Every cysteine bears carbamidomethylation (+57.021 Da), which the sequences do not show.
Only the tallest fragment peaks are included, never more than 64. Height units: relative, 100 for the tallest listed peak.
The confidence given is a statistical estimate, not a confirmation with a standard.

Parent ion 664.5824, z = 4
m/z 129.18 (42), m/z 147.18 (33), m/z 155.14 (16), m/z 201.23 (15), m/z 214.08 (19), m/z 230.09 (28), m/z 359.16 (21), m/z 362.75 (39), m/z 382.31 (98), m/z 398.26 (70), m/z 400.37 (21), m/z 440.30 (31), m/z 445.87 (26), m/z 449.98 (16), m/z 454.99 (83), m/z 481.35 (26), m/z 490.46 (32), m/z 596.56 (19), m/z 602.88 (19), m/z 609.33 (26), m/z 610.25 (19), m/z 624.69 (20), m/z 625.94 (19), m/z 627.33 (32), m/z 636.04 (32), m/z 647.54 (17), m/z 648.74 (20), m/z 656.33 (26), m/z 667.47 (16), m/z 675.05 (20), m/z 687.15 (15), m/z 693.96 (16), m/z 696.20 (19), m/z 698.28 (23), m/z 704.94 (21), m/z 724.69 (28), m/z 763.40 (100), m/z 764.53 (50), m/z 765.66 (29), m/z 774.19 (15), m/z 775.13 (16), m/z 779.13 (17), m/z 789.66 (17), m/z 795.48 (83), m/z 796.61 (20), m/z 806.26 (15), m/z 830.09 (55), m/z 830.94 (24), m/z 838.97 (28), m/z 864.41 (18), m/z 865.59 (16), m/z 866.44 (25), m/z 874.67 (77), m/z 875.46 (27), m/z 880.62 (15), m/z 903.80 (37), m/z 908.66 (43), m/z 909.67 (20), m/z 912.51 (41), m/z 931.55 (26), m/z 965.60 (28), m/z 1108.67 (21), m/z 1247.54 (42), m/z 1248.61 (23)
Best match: TNARPSPALAETKAPANDSPQDFEK 90%
Mods: none; Monoisotopic mass: 2654.2936 Da; Cleavages seen: 11 of 24; From protein: 8-amino-7-oxononanoate synthase (rkpG, A0A1S1P5A9); Location: 25-49; Protein's organism: Methylorubrum extorquens; Neutral mass: 2654.300 Da; Stretches of unproven order: T1-S6, T12-A14, P15-N17, P20-E24
Fragment matches:
129.18 → y1-H2O
147.18 → y1
362.75 → b7++
382.31 → y6++
398.26 → b8++
454.99 → b9++
490.46 → b10++
596.56 → b12-H2O++
602.88 → b18+++
609.33 → b6-H2O
627.33 → b6
704.94 → b14++
763.40 → y6
764.53 → y6 isotope
795.48 → b8
796.61 → b8 isotope
838.97 → y15++
874.67 → y16++
903.80 → b18++
908.66 → b9
909.67 → b9 isotope
965.60 → y8
1108.67 → b11
1247.54 → y11
1248.61 → y11 isotope

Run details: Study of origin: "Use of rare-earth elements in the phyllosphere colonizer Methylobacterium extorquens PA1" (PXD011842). The sample was obtained from Methylorubrum extorquens PA1. Sample conditions: strain: PA1; material: bacterial cells. Protease used: trypsin. Mass spectrometer Orbitrap Fusion, fragmentation HCD. Expect fragment mass errors of up to 0.5 m/z.